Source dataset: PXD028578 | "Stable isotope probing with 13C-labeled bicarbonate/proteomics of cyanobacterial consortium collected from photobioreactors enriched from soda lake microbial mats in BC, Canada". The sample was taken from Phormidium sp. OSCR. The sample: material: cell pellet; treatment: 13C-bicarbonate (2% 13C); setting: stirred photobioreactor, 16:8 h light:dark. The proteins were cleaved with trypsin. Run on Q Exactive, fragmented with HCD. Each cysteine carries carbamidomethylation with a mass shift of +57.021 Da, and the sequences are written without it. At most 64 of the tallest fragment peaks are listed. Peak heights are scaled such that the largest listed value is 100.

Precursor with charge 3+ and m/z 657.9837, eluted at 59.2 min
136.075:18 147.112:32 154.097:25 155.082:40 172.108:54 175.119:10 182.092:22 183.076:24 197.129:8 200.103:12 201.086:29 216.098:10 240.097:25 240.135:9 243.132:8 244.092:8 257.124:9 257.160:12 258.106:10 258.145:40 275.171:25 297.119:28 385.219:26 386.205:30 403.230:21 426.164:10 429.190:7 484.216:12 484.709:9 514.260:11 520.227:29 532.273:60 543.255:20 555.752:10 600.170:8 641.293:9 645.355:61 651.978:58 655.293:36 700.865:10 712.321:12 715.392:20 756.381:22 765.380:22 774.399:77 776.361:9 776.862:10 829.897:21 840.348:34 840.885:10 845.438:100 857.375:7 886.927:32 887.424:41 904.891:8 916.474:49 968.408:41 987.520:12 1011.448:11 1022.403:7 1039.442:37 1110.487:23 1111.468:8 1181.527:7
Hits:
1) QANEEREQAAAEIEQQK, probability 0.99
Modifications: none; Elemental formula: C79H130N26O33; Precursor mass error: -0.0 ppm; Explained intensity: 87%; Cleavages seen: 14 of 16; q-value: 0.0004; Measured neutral mass: 1970.929 Da; Order taken from the database: Q1-A2, R6-E7
Annotated peaks:
136.075 18 ?
147.112 32 y1
154.097 25 ?
155.082 40 ?
172.108 54 a2
175.119 10 ?
182.092 22 b2-H2O
183.076 24 b2-NH3
197.129 8 ?
200.103 12 b2
201.086 29 internal-AE
216.098 10 internal-NE-CO
240.097 25 internal-EQ-H2O
240.135 9 ?
243.132 8 internal-EI
244.092 8 internal-NE
257.124 9 internal-QQ
257.160 12 y2-H2O
258.106 10 internal-EQ
258.145 40 y2-NH3
275.171 25 y2
297.119 28 b3-NH3
385.219 26 y3-H2O
386.205 30 y3-NH3
403.230 21 y3
426.164 10 b4-NH3
429.190 7 b7^2+
484.216 12 b8-H2O^2+
484.709 9 b8-NH3^2+
514.260 11 y4-H2O
520.227 29 b9-NH3^2+
532.273 60 y4
543.255 20 internal-EREQ
555.752 10 ?
600.170 8 ?
641.293 9 ?
645.355 61 y5
651.978 58 parent-H2O^3+
655.293 36 b12-H2O^2+
700.865 10 y12^2+
712.321 12 b13-NH3^2+
715.392 20 ?
756.381 22 y6-H2O
765.380 22 y13^2+
774.399 77 y6
776.361 9 b14-H2O^2+
776.862 10 b14-H2O^2+ iso1
829.897 21 y14^2+
840.348 34 b7-NH3
840.885 10 b15-NH3^2+
845.438 100 y7
857.375 7 b7
886.927 32 y15^2+
887.424 41 y15^2+ iso1
904.891 8 ?
916.474 49 y8
968.408 41 b8-NH3
987.520 12 y9
1011.448 11 ?
1022.403 7 ?
1039.442 37 b9-NH3
1110.487 23 b10-NH3
1111.468 8 ?
1181.527 7 b11-NH3